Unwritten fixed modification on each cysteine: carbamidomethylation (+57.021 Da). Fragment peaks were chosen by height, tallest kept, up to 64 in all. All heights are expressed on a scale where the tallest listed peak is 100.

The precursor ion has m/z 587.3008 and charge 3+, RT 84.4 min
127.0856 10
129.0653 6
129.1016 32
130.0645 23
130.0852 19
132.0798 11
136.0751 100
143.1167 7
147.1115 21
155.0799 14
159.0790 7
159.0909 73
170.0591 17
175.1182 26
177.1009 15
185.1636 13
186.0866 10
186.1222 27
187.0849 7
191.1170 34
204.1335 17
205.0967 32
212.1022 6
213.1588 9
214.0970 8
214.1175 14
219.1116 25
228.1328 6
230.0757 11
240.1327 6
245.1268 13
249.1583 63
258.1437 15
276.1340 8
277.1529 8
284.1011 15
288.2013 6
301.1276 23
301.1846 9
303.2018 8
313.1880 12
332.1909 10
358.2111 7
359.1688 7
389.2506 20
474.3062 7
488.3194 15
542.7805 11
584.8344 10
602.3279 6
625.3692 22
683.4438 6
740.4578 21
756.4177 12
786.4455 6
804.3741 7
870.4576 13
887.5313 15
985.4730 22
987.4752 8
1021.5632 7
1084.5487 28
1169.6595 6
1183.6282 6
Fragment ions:
ion	m/z
Imm-Y	136.0751
Imm-W	159.0909
a2	249.1583
y9	1084.5487
y3-H2O^2	186.1222
y1	175.1182
int(WN)	301.1276
y5	625.3692
y8	985.4730
y3	389.2506
y4	488.3194
int(NV)	214.1175
y7	870.4576
y6	756.4177
y5^2	313.1880
y9^2	542.7805
int(DN)	230.0757
b2	277.1529
y10	1183.6282
y2	288.2013
Ranked matches:
1. YLWNVVDNMHVTLR (confident)
Elemental formula: C80H122N22O21S | Calculated monoisotopic mass: 1758.8876 Da | Mass error: -4.0 ppm | Bonds covered: 11 of 13 | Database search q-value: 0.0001 | Neutral mass: 1758.881 Da

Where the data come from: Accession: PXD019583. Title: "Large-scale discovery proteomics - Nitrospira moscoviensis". Sample species: Nitrospira moscoviensis. Sample details: run type: fraction series; strain: M-1; genome: NZ_CP011801.1; material: cells; medium: NOB mineral salts medium with nitrite; setting: membrane bioreactor, steady state; extract: soluble protein fraction, high pH reversed-phase fractionated; fraction: high pH fraction 7. The protein sample was treated with trypsin for digestion. Measured on Q Exactive.